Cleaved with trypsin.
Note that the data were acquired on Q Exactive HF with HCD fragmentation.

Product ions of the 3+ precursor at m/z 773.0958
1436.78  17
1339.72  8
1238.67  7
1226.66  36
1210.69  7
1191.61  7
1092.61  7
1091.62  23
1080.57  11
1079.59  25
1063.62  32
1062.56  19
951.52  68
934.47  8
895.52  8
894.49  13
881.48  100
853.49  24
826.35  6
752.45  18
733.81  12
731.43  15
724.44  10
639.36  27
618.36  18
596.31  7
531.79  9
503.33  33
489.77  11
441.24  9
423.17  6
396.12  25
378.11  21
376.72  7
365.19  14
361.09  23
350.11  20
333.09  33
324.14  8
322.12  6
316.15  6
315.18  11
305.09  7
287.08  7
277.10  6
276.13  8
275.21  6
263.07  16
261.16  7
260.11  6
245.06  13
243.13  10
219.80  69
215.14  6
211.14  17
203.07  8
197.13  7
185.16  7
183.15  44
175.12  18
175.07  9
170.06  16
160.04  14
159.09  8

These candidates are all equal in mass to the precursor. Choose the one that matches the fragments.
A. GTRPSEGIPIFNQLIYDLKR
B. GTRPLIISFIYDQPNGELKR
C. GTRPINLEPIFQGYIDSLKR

Best fit: C

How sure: almost certain
Assignments: 881.48 (b8) | 951.52 (y8) | 183.15 (int PI-CO) | 1226.66 (y10) | 503.33 (y4) | 1063.62 (a10) | 639.36 (b6) | 1079.59 (y9) | 853.49 (a8) | 1091.62 (b10) | 1062.56 (y9-NH3) | 618.36 (y5) | 175.12 (y1) | 752.45 (b7) | 1436.78 (y12) | 211.14 (int PI) | 731.43 (y6) | 894.49 (y7) | 489.77 (b9++) | 315.18 (b3) | 243.13 (int LE) | 441.24 (b8++) | 531.79 (y9-NH3++) | 175.07 (int DS-CO) | 276.13 (int FQ) | 1339.72 (y11) | 203.07 (int DS) | 376.72 (b7++) | 1238.67 (b11) | 1210.69 (a11) | 215.14 (int LE-CO) | 316.15 (int IDS)